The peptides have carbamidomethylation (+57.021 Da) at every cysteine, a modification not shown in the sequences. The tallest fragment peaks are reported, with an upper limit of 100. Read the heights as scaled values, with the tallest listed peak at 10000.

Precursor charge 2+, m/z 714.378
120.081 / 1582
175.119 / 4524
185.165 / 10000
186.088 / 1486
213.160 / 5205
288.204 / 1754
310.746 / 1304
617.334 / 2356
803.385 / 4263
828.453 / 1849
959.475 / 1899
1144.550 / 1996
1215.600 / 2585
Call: LVAGGAGVADAEIER - 0.90
Mods: none | Chemical formula: C60H102N18O22 | Theoretical neutral mass: 1426.7416 Da | Order taken from the database: L1-V2, G4-A6, G7-V8, A9-D10, A11-E14
Fragment annotation: {"175.119": "y1", "617.334": "y5", "803.385": "y7", "959.475": "y9", "1144.550": "y12", "1215.600": "y13", "213.160": "b2", "185.165": "a2", "186.088": "internal AGG"}

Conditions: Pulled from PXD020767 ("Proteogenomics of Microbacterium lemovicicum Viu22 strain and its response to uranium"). The sample was prepared from Microbacterium sp. LEw-1055. Sample conditions: strain: Viu22. The enzyme used for digestion was trypsin. Spectra were acquired on Q Exactive HF.